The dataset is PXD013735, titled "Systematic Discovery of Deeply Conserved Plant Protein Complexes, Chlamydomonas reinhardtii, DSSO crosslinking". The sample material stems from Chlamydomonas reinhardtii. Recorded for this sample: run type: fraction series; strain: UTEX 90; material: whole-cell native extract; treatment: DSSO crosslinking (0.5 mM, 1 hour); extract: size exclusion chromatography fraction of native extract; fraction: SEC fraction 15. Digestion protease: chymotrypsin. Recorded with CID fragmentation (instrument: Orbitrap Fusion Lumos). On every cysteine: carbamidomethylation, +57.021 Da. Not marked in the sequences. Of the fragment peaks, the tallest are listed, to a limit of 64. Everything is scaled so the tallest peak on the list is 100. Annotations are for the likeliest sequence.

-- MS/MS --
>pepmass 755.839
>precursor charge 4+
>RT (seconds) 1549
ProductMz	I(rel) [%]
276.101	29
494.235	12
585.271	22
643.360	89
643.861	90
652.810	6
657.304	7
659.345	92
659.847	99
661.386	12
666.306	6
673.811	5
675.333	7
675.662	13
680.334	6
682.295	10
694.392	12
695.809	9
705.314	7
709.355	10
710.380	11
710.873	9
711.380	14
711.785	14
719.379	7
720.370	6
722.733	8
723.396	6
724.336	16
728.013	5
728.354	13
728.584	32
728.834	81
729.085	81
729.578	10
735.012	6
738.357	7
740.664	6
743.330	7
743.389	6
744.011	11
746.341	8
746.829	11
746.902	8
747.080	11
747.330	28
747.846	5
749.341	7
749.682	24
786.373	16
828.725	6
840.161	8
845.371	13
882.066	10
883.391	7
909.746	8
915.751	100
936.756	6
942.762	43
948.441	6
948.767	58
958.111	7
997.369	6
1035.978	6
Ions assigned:
y2 +PC: 276.101
y9: 997.369
y19^3+: 666.306
b12^2+: 705.314
b13^3+ +A: 494.235
b18^2+: 948.441
b19^3+ +K: 675.333
b21^3+ +TG: 728.013
b24^3+ +SSQ: 828.725
b25^3+ +C: 882.066
b26^3+ +T: 915.751
b7-NH3: 746.341
b19^3+ 13C: 675.662
b21^3+ 13C: 728.354
ID: SRYGGELCTKCPAGTVASKTGSSQCTPC (confidence 45%)
Measured neutral mass: 3019.327 Da